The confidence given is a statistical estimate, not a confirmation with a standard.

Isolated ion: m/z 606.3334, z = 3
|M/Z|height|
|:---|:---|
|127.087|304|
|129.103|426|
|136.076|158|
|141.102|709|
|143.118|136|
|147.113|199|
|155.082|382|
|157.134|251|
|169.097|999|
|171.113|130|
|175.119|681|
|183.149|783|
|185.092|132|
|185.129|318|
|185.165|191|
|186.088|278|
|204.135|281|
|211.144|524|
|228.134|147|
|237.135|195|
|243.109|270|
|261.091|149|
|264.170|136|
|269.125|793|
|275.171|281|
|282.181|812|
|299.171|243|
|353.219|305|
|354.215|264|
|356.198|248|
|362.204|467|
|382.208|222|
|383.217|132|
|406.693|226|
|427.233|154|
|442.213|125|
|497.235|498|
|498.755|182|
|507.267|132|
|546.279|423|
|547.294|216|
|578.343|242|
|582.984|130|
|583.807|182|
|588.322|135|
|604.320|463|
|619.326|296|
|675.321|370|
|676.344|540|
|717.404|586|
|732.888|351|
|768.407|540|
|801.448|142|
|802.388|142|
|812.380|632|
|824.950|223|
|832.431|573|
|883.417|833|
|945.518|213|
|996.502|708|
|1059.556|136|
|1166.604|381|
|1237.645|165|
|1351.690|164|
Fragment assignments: y1 +R 175.119, y3 +AH 383.217, y4 +Y 546.279, y5 +E 675.321, y6 +H 812.380, y6++ 406.693, y7 +A 883.417, y7++ 442.213, y8 +I 996.502, y8++ 498.755, y10 +GI 1166.604, y10++ 583.807, y11 +A 1237.645, y11++ 619.326, y12 +N 1351.690, y12++ 676.344, y13++ +I 732.888, y14++ +A 768.407, y15++ +L 824.950, b2 +AP 169.097, b3 +L 282.181, b4 +A 353.219, b3-H2O 264.170, a2 141.102, int(GI-CO) 143.118, int(LA-CO) 157.134, int(GI) 171.113, int(PL-CO) 183.149, int(LA) 185.129, int(NA) 186.088, int(PL) 211.144, int(IN) 228.134, int(NAG) 243.109, int(AIN) 299.171, immonium Y 136.076
Ranking:
* APLAINAGIIAHEYAHR - confident, 99%
Precursor mass error: +2.2 ppm | Matched intensity: 62% | Backbone bonds with an ion: 13 of 16 | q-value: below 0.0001 | Protein match: Uncharacterized protein (MXAN_4685, Q1D3C2) | Residues: 159-175 | Protein's organism: Myxococcus xanthus | Observed mass: 1815.978 Da | Order not fixed by the main ion series: A1-P2, G8-I9, A15-H16

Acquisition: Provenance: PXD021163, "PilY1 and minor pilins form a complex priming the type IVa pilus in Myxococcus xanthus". The biological source of the sample is Myxococcus xanthus DK 1622. Recorded for this sample: strain: DK1622 derivative. Enzyme: trypsin. MS used: Q Exactive.